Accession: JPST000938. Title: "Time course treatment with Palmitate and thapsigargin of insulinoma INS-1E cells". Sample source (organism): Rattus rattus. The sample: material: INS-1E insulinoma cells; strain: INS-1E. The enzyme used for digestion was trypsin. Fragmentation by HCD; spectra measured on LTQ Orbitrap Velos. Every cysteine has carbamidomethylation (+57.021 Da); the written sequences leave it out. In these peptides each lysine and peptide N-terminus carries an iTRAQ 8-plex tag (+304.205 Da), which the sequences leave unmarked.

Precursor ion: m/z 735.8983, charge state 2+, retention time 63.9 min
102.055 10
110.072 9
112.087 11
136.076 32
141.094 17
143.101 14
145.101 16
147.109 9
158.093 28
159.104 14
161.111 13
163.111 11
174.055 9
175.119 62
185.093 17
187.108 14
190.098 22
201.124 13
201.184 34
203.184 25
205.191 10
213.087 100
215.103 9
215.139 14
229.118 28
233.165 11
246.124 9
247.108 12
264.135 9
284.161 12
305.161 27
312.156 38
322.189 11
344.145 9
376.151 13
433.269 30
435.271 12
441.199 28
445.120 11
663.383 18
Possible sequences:
#1 QYPDVEIFR: very high
PTMs: only the fixed ones | Molecular formula: C61[13C]7H103N16[15N]O19 | Theoretical neutral mass: 1469.7821 Da | Mass error: -0.1 ppm | Intensity explained: 41% | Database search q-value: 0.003 | Protein: Histone-lysine N-methyltransferase, H3 lysine-36 specific (Nsd1, A0A8I6AMN8) | Residues: 1938-1946 | Measured neutral mass: 1469.782 Da | Residues the ladder does not order: Y2-D4, V5-E6
Fragment ions: 102.055 E immonium; 112.087 R-NH3 immonium; 136.076 Y immonium; 158.093 y1-NH3; 175.119 y1; 305.161 y2-NH3; 312.156 int(PDV); 322.189 y2; 344.145 int(DVE); 376.151 int(YPD); 433.269 b1; 435.271 y3; 441.199 int(PDVE); 663.383 y5